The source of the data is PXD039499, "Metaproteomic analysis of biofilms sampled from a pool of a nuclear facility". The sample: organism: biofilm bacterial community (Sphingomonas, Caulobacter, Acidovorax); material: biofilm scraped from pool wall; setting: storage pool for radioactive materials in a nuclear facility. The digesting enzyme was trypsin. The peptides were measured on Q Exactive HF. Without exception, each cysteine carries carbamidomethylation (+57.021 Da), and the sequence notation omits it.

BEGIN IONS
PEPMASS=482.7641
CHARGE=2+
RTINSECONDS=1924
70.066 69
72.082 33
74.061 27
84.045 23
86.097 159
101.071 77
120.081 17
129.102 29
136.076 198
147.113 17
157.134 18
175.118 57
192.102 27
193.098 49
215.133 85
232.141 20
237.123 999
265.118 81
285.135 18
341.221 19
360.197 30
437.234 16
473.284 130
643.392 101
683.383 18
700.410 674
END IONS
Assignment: TYGGLLQGR [98%]
PTMs: none | Calculated monoisotopic mass: 963.5138 Da | Error: -0.1 ppm | Intensity explained: 87% | Cleavages seen: 6 of 8 | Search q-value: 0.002 | Observed mass: 963.514 Da | Residues whose order the peaks leave open: T1-Y2, G4-L5
Annotation:
m/z 237.123: a2
m/z 700.410: y7
m/z 136.076: imm. Y
m/z 86.097: imm. L/I
m/z 473.284: y4
m/z 643.392: y6
m/z 265.118: b2
m/z 101.071: imm. Q
m/z 175.118: y1
m/z 360.197: y3
m/z 74.061: a1
m/z 84.045: imm. Q-NH3
m/z 232.141: y2
m/z 341.221: GGLL internal
m/z 683.383: y7-NH3